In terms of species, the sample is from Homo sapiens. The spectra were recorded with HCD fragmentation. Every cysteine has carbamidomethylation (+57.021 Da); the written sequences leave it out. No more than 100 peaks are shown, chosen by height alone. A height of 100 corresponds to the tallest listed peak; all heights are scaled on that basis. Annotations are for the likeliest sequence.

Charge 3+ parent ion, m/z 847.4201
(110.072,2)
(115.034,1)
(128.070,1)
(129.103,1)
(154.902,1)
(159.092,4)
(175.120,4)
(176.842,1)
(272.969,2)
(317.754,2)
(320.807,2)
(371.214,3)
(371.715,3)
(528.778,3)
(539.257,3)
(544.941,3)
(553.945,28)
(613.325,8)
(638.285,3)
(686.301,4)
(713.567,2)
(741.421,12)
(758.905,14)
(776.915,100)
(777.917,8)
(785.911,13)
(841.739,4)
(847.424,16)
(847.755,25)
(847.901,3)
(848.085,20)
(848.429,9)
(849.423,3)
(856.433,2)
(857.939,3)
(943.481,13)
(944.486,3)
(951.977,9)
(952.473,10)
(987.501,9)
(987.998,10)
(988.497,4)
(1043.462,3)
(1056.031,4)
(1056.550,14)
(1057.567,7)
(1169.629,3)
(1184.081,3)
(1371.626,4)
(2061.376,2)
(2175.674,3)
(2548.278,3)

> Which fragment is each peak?
mz,ion
175.120,y1
613.325,y5
741.421,y6
371.214,y6^2
856.433,y7
943.481,y8
1056.550,y9
528.778,y9^2
1169.629,y10
857.939,y14^2
951.977,y16^2
987.501,y17^2
1056.031,y18^2
638.285,b6
686.301,b12^2
841.739,parent-NH3^3
110.072,H immonium
159.092,W immonium
944.486,y8+i
952.473,y16^2+i
987.998,y17^2+i
988.497,y17^2+2i

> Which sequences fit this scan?
VSDQHATSPFDWLLSDKGPFHR
ID confidence: near certain, 99%